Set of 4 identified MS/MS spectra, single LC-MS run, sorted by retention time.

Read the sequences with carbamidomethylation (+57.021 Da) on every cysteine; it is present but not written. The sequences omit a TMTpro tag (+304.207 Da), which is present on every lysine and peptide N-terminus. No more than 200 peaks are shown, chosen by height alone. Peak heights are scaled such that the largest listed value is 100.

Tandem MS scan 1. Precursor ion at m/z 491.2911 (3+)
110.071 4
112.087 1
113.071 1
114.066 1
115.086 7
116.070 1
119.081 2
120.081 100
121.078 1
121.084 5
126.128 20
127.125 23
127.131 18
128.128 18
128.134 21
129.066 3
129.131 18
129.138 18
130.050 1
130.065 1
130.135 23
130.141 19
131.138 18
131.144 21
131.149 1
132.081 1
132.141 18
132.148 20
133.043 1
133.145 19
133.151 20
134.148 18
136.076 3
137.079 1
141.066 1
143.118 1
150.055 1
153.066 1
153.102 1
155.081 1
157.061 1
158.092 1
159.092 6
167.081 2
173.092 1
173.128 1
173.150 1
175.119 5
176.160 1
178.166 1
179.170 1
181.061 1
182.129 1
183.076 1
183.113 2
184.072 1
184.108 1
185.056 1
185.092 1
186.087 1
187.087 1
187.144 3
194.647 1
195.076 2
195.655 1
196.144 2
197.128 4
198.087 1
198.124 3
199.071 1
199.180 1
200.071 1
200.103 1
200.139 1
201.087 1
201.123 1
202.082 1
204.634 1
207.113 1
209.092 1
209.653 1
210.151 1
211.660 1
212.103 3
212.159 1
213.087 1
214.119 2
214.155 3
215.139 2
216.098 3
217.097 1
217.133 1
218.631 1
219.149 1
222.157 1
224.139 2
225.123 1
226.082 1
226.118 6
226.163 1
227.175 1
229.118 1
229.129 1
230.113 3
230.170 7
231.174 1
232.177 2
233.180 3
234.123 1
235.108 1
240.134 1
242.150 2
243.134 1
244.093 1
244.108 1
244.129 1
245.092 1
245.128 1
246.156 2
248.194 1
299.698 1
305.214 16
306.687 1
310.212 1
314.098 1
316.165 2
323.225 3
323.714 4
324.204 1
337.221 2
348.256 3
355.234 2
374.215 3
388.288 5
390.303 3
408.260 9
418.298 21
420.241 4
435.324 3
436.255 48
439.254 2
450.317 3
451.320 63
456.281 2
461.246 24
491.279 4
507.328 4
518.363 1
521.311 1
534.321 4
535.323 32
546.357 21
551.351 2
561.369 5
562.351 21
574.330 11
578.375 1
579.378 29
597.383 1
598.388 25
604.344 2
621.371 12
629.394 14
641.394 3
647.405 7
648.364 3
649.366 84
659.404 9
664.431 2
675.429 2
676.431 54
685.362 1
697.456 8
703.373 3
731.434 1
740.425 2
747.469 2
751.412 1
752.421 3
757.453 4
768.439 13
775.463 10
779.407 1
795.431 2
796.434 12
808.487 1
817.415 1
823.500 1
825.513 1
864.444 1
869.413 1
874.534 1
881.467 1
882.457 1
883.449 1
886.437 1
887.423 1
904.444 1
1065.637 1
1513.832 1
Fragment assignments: 120.081 imm. F; 121.084 imm. F 13C; 126.128 tag reporter; 127.125 tag reporter; 127.131 tag reporter; 128.128 tag reporter; 128.134 tag reporter; 129.131 tag reporter; 129.138 tag reporter; 130.135 tag reporter; 130.141 tag reporter; 131.138 tag reporter; 131.144 tag reporter; 131.149 tag reporter; 132.141 tag reporter; 132.148 tag reporter; 133.145 tag reporter; 133.151 tag reporter; 134.148 tag reporter; 198.124 int(PQ-CO); 214.119 int(VN); 217.133 int(FP-CO); 226.118 int(PQ); 226.163 y1++; 245.128 int(FP); 305.214 intact tag; 408.260 a1+; 436.255 b1+; 451.320 y1+; 507.328 a2+; 535.323 b2+; 561.369 y2-H2O+; 562.351 y2-NH3+; 579.378 y2+; 621.371 a3+; 649.366 b3+; 659.404 y3-NH3+; 676.431 y3+; 768.439 a4+; 779.407 b4-NH3+; 796.434 b4+; 823.500 y4+
Sequence: MVNFPQK, 0.99
Modified residues: only the fixed ones
Monoisotopic mass: 1470.8514 Da
Share of listed intensity explained: 70%
Protein: Protein YIPF3 (Yipf3, Q6TUD4)
Taxon: Rattus norvegicus
Stretches of unproven order: none

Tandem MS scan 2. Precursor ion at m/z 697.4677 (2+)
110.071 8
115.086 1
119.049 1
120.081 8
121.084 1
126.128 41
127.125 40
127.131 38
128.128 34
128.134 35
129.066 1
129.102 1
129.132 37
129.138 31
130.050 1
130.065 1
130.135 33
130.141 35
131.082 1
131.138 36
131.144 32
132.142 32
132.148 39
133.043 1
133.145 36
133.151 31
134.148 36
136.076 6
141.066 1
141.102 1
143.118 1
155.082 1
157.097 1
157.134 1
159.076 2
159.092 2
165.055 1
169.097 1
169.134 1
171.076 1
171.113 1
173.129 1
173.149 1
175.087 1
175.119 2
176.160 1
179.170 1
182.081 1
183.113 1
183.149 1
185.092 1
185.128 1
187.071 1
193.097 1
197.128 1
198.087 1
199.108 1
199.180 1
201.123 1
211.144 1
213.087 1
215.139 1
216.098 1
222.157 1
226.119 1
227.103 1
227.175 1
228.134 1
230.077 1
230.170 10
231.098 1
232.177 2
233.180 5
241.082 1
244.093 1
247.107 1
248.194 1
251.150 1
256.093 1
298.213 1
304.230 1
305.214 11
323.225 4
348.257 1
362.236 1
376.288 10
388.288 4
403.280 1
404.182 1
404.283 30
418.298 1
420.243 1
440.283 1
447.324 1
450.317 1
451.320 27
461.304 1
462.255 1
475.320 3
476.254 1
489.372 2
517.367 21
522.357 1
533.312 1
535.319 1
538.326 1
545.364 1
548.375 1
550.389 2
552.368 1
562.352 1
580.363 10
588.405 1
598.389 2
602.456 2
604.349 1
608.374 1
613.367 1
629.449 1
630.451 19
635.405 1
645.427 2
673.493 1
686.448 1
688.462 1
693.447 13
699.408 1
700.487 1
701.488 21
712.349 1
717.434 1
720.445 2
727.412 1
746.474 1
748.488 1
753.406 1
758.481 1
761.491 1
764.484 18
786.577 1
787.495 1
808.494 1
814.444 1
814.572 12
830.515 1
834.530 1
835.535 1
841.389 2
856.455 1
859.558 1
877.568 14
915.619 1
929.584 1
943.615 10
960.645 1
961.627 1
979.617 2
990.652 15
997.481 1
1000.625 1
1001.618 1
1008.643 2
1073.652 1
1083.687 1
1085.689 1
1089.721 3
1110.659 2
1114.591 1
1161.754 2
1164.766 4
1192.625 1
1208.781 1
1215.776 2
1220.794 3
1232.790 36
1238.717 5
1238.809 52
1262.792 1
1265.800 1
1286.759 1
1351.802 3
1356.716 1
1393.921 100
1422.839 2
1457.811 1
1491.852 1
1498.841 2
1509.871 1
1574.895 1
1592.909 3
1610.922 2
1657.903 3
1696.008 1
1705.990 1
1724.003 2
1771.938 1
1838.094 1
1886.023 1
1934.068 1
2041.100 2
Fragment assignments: 126.128 tag reporter; 127.125 tag reporter; 127.131 tag reporter; 128.128 tag reporter; 128.134 tag reporter; 129.132 tag reporter; 129.138 tag reporter; 130.135 tag reporter; 130.141 tag reporter; 131.138 tag reporter; 131.144 tag reporter; 132.142 tag reporter; 132.148 tag reporter; 133.145 tag reporter; 133.151 tag reporter; 134.148 tag reporter; 157.134 int(LA-CO); 185.128 int(LA); 199.180 int(IL-CO); 227.175 int(IL); 298.213 int(ILA); 305.214 intact tag; 376.288 a1+; 404.283 b1+; 451.320 y1+; 489.372 a2+; 517.367 b2+; 562.352 y2-H2O+; 580.363 y2+; 602.456 a3+; 630.451 b3+; 673.493 a4+; 688.462 p-H2O++; 693.447 y3+; 701.488 b4+; 746.474 y4-H2O+; 764.484 y4+; 786.577 a5+; 814.572 b5+; 859.558 y5-H2O+; 877.568 y5+; 915.619 a6+; 943.615 b6+; 990.652 y6+; 1393.921 p+
Sequence: VILALEK, 0.99
Modified residues: only the fixed ones
Monoisotopic mass: 1392.9201 Da
Share of listed intensity explained: 77%
Protein: Janus kinase and microtubule-interacting protein 1 (Jakmip1, Q3SWS9)
Taxon: Rattus norvegicus
Stretches of unproven order: none

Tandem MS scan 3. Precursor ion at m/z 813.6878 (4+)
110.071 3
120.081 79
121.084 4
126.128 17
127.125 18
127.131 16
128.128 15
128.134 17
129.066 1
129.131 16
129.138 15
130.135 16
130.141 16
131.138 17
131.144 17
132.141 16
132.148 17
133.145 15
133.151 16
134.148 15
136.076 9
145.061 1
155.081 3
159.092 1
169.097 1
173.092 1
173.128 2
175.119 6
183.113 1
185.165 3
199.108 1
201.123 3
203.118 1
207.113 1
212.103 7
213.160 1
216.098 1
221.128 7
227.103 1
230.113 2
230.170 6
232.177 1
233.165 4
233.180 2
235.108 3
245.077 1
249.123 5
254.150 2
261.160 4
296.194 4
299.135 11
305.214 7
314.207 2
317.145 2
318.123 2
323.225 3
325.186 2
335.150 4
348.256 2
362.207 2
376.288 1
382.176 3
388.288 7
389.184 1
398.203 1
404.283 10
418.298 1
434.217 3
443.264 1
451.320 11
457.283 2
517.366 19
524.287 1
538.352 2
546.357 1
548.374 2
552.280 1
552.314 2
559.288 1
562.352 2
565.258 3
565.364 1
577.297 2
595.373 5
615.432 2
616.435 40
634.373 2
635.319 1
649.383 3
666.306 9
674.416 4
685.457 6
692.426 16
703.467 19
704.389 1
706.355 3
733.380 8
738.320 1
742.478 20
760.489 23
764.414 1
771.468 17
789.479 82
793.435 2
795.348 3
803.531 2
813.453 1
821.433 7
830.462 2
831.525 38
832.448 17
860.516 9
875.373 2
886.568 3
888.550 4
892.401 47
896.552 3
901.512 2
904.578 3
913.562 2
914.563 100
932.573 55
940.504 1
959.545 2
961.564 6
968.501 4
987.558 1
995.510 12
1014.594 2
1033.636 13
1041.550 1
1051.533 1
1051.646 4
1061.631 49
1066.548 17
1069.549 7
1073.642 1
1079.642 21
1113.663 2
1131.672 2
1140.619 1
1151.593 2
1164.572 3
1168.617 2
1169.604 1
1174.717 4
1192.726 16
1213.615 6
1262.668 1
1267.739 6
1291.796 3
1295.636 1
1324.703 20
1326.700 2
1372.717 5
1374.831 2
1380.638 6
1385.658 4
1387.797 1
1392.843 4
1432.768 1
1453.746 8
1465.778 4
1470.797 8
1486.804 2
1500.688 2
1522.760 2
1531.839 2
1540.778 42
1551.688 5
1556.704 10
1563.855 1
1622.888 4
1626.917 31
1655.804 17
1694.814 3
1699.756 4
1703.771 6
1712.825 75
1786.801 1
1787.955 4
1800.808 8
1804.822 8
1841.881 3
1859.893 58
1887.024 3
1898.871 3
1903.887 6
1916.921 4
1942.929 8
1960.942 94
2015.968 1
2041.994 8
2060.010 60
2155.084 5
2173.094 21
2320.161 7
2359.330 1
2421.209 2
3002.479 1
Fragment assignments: 120.081 imm. F; 121.084 imm. F 13C; 126.128 tag reporter; 127.125 tag reporter; 127.131 tag reporter; 128.128 tag reporter; 128.134 tag reporter; 129.066 int(GA); 129.131 tag reporter; 129.138 tag reporter; 130.135 tag reporter; 130.141 tag reporter; 131.138 tag reporter; 131.144 tag reporter; 132.141 tag reporter; 132.148 tag reporter; 133.145 tag reporter; 133.151 tag reporter; 134.148 tag reporter; 145.061 int(SG); 155.081 int(AT-H2O); 173.092 int(AT); 173.128 int(VT-CO); 175.119 y1+; 183.113 int(VT-H2O); 185.165 int(LV-CO); 199.108 int(PE-CO); 201.123 int(VT); 212.103 int(GAT-H2O); 213.160 int(LV); 216.098 int(SGA); 221.128 int(TF-CO); 227.103 int(PE); 230.113 int(GAT); 233.165 int(FL-CO); 249.123 int(TF); 261.160 int(FL); 305.214 intact tag; 314.207 int(LVT); 317.145 int(SGAT); 318.123 y2-NH3+; 335.150 y2+; 362.207 int(TFL); 376.288 a1+; 404.283 b1+; 434.217 y3+; 517.366 b2+; 562.352 int(EK); 565.258 y4+; 616.435 b3+; 649.383 int(SEK); 666.306 y5+; 685.457 b4-H2O+; 703.467 b4+; 742.478 b5-H2O+; 760.489 b5+; 764.414 int(DSEK); 795.348 y6+; 803.531 a6+; 831.525 b6+; 875.373 y7-NH3+; 892.401 y7+; 904.578 a7+; 914.563 b7-H2O+; 932.573 b7+; 1051.646 a8+; 1061.631 b8-H2O+; 1079.642 b8+; 1174.717 b9-H2O+; 1192.726 b9+; 1291.796 b10+; 1324.703 y8+; 1374.831 b11-H2O+; 1392.843 b11+; 1453.746 y9+; 1522.760 y10-H2O+; 1540.778 y10+; 1655.804 y11+; 1694.814 y12-H2O+; 1712.825 y12+; 1841.881 y13-H2O+; 1859.893 y13+; 1942.929 y14-H2O+; 1960.942 y14+; 2041.994 y15-H2O+; 2060.010 y15+; 2155.084 y16-H2O+; 2173.094 y16+; 2320.161 y17+; 2421.209 y18+
Sequence: VLVSGATFLVTFGDSEKPETMVCR, 0.99
Modified residues: only the fixed ones
Monoisotopic mass: 3250.7227 Da
Share of listed intensity explained: 72%
Protein: Zinc finger FYVE domain-containing protein 21 (Zfyve21, D3ZVP7)
Taxon: Rattus norvegicus
Stretches of unproven order: none

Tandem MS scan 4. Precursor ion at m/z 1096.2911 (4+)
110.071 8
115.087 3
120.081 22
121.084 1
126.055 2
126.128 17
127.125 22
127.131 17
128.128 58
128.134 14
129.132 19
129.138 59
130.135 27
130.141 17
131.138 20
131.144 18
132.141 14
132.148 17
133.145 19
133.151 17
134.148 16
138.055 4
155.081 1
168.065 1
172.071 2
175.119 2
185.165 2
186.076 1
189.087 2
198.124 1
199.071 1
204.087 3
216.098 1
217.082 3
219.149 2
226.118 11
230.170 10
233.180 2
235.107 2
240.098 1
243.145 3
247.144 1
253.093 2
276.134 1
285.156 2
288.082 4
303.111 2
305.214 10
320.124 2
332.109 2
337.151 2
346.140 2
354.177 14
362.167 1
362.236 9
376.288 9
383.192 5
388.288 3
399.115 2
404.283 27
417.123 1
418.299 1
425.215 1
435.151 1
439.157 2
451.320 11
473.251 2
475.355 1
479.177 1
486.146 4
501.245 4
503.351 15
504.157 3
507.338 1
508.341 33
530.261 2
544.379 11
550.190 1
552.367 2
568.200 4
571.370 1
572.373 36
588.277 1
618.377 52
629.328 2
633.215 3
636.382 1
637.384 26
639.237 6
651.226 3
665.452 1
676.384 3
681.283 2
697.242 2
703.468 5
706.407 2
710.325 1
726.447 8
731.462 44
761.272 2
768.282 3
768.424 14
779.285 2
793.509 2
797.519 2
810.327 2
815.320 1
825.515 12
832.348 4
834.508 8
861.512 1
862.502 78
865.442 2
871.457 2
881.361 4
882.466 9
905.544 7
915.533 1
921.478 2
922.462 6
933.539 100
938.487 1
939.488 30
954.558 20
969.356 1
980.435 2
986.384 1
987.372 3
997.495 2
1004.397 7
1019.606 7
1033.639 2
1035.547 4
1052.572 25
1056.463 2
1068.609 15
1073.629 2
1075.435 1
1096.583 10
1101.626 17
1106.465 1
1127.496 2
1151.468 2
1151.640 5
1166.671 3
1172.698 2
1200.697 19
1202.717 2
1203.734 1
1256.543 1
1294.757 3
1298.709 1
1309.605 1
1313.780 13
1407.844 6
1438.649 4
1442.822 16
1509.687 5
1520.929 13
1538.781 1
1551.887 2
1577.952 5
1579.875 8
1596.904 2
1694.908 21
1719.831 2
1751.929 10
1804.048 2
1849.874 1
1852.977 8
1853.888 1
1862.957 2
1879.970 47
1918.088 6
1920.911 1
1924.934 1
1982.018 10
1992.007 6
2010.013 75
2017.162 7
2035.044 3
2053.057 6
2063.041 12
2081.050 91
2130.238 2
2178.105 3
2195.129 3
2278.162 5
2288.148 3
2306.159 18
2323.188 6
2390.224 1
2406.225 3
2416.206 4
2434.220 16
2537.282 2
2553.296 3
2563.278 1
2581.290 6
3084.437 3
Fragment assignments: 110.071 imm. H; 120.081 imm. F; 121.084 imm. F 13C; 126.128 tag reporter; 127.125 tag reporter; 127.131 tag reporter; 128.128 tag reporter; 128.134 tag reporter; 129.132 tag reporter; 129.138 tag reporter; 130.135 tag reporter; 130.141 tag reporter; 131.138 tag reporter; 131.144 tag reporter; 132.141 tag reporter; 132.148 tag reporter; 133.145 tag reporter; 133.151 tag reporter; 134.148 tag reporter; 155.081 int(PG); 172.071 int(GN); 189.087 int(SE-CO); 198.124 int(PQ-CO); 199.071 int(SE-H2O); 217.082 int(SE); 219.149 int(FV-CO); 226.118 int(PQ); 235.107 int(FS); 247.144 int(FV); 253.093 int(HD); 276.134 int(QF); 285.156 int(IGN); 288.082 int(DGD); 303.111 int(GNM); 305.214 intact tag; 320.124 int(GDF); 332.109 int(SED); 354.177 int(PQQ); 362.236 b1+; 383.192 int(PGVE); 417.123 int(EDGD); 425.215 int(APQQ); 435.151 int(DGDF); 439.157 int(EHDG); 451.320 y1+; 479.177 int(FSED); 501.245 int(PQQF); 508.341 y2+; 530.261 int(PGVEF); 544.379 a3+; 572.373 b3+; 588.277 int(PQQFS); 629.328 int(PGVEFV); 637.384 y3+; 726.447 b5+; 768.424 y4+; 797.519 a6+; 825.515 b6+; 865.442 y5-NH3+; 882.466 y5+; 921.478 y6-H2O+; 922.462 y6-NH3+; 939.488 y6+; 954.558 b7+; 1035.547 y7-NH3+; 1052.572 y7+; 1073.629 a8+; 1101.626 b8+; 1151.640 y8+; 1172.698 a9+; 1200.697 b9+; 1298.709 y9+; 1313.780 b10+; 1442.822 b11+; 1551.887 a12+; 1579.875 b12+; 1694.908 b13+; 1751.929 b14+; 1862.957 b15-H2O+; 1982.018 a16+; 1992.007 b16-H2O+; 2010.013 b16+; 2053.057 a17+; 2063.041 b17-H2O+; 2081.050 b17+; 2178.105 b18+; 2278.162 a19+; 2288.148 b19-H2O+; 2306.159 b19+; 2406.225 a20+; 2416.206 b20-H2O+; 2434.220 b20+; 2553.296 a21+; 2563.278 b21-H2O+; 2581.290 b21+; 3084.437 b26+
Sequence: GPLPGVEFVLEHDGEEAPQQFSEDGDFVIGNMEGK, 0.99
Modified residues: only the fixed ones
Monoisotopic mass: 4381.1346 Da
Share of listed intensity explained: 63%
Protein: Immunoglobulin superfamily member 1 (Igsf1, Q925N6)
Taxon: Rattus norvegicus
Stretches of unproven order: P2-L3, P4-G5, S22-D26

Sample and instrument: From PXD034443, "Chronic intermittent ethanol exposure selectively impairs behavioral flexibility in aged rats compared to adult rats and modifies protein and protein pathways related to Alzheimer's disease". Sample organism: Rattus norvegicus. Conditions of this sample: material: hippocampus; time: young adult (8 weeks old at start); tmt mix: ethanol gavage and water gavage rats; fraction: 17. The proteins were cleaved with trypsin. What were the spectra measured on? Q Exactive HF.